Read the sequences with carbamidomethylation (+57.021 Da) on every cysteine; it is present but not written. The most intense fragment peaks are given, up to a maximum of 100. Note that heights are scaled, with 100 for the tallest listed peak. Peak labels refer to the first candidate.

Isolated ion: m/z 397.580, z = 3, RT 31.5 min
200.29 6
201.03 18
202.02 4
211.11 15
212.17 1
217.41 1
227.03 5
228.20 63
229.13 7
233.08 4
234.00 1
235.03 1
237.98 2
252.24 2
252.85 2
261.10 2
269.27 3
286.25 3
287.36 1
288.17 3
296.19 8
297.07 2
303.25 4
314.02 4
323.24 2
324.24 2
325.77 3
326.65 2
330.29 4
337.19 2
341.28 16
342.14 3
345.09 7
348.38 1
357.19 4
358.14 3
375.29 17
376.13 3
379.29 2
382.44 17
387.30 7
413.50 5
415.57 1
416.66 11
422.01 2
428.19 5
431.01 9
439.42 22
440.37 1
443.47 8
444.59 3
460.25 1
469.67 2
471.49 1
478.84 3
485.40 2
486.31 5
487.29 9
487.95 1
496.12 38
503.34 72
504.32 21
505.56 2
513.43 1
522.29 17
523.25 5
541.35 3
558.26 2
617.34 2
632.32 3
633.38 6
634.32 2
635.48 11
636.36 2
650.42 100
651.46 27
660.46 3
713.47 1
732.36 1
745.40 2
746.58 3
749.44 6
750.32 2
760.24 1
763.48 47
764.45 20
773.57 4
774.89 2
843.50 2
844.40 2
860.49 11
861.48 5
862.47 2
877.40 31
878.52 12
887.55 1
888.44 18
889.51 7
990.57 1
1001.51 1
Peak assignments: y2 +RK at 303.25; y4 +SL at 503.34; y5 +F at 650.42; y5 2+ at 325.77; y6 +L at 763.48; y6 2+ at 382.44; y7 +N at 877.40; y7 2+ at 439.42; y8 2+ +L at 496.12; b2 +SI at 201.03; b4 +LN at 428.19; b5 +L at 541.35; b8 +FSL at 888.44; y4-H2O at 485.40; y4-NH3 at 486.31; b3-H2O at 296.19; y8-NH3 2+ or y8-H2O 2+ at 487.29; y7-NH3 or a8 at 860.49; y4 13C at 504.32; y5 13C at 651.46; y6 13C at 764.45; y7 13C at 878.52; b8 13C at 889.51
Candidates:
- SILNLFSLRK | confident, 99%
Chemical formula: C55H95N15O14
Monoisotopic mass: 1189.7183 Da
Explained intensity: 59%
Cleavages seen: 6 of 9
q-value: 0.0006
Observed mass: 1189.718 Da

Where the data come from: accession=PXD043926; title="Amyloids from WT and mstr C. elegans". Species of origin: Caenorhabditis elegans. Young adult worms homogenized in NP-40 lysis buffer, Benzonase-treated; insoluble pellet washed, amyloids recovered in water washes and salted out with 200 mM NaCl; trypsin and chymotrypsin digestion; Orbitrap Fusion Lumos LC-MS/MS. Sample details: strain: N2; genotype: wild type; material: whole worms; time: young adult; extract: amyloid enrichment (water-recovered, NaCl-precipitated insoluble fraction). The digesting enzyme was trypsin. Measured on Orbitrap Fusion Lumos (HCD). The fragment scans are low resolution (about ±0.5 m/z).